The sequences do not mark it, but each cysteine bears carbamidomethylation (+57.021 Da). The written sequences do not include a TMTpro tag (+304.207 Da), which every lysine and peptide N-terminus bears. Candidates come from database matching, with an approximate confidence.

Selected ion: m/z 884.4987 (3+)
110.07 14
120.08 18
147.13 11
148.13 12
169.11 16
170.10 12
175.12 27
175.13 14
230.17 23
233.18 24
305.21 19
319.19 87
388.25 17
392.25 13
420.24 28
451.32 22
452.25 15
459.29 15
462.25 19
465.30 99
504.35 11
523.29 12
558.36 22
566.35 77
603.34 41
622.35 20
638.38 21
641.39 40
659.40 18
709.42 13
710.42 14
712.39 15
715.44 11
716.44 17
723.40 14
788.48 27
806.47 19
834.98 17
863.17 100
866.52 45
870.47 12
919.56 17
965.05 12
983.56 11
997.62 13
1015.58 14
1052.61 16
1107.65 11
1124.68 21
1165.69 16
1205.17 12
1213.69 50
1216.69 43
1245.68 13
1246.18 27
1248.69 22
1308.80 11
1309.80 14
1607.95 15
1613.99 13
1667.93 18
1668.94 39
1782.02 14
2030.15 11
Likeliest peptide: M[Oxidation]AVTFIGN[Deamidated]STAIQELFKR (85%) or other (15%)
Modifications: oxidation on M1 and deamidation on N8; Error: +3.5 ppm; Source protein: Tubulin beta chain (TUBB, P07437)
Annotation: 175.12 (y1), 1124.68 (y6), 1308.80 (y8), 1668.94 (y12), 834.98 (y12^2), 1782.02 (y13), 965.05 (y14^2), 2030.15 (y15), 1015.58 (y15^2), 452.25 (b1), 523.29 (b2), 622.35 (b3), 723.40 (b4), 870.47 (b5), 983.56 (b6), 1107.65 (y6-NH3), 459.29 (b2-CH4SO), 558.36 (b3-CH4SO), 806.47 (b5-CH4SO), 919.56 (b6-CH4SO), 863.17 (p-CH4SO^3), 120.08 (immonium F), 305.21 (intact tag), 1309.80 (y8 iso1)

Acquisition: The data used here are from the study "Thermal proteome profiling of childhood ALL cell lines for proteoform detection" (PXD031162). Taxonomy: Homo sapiens. Sample conditions: material: cells; health: childhood B cell precursor acute lymphoblastic leukemia; extract: soluble protein after heat treatment; fraction: 57. Enzyme: trypsin. Run on Q Exactive HF, fragmented with HCD.